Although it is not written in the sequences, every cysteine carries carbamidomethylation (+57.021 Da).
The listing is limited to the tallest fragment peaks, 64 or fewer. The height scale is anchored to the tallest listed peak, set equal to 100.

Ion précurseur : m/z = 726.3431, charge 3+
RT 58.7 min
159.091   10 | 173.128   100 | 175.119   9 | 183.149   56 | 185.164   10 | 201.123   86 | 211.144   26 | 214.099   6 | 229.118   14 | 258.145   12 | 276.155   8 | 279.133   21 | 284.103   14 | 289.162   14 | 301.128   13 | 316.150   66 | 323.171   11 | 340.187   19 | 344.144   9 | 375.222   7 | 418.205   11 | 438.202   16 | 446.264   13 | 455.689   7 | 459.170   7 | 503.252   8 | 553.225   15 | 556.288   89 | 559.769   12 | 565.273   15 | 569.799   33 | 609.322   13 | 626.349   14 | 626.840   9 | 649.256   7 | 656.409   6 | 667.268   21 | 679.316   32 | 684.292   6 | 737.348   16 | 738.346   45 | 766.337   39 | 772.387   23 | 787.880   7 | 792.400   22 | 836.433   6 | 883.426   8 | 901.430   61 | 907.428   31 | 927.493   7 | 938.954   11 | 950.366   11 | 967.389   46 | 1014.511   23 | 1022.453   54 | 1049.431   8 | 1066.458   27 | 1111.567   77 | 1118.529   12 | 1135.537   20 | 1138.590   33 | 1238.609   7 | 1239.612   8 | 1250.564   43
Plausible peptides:
* WNPPQDDGGVPIEYYAVEK	firm, 99%
Share of listed intensity explained: 36% | Backbone bonds with an ion: 10 of 18 | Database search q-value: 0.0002 | From protein: non-specific serine/threonine protein kinase (PSYICH_LOCUS4557, A0A9P0CR31) | Taxon: Psylliodes chrysocephalus | Precursor neutral mass: 2176.007 Da
Marked peaks: 159.09 -> W immonium; 258.15 -> y2-18; 276.16 -> y2; 284.10 -> b2-17; 301.13 -> b2; 323.17 -> int. PPQ; 340.19 -> int. PIE; 375.22 -> y3; 446.26 -> y4; 503.25 -> int. PIEY; 553.23 -> int. PPQDD; 556.29 -> y9^2+; 609.32 -> y5; 737.35 -> int. PIEYYA; 772.39 -> y6; 883.43 -> y7-18; 901.43 -> y7; 938.95 -> y17^2+; 950.37 -> b9-17; 967.39 -> b9; 1014.51 -> y8; 1049.43 -> b10-17; 1066.46 -> b10; 1111.57 -> y9

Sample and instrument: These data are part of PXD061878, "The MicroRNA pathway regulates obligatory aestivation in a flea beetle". Sampled organism(s): Psylliodes chrysocephalus. Experimental condition: material: whole body, adult females (pool of 4). Proteolysis: trypsin. Mass spectrometer Q Exactive, fragmentation HCD.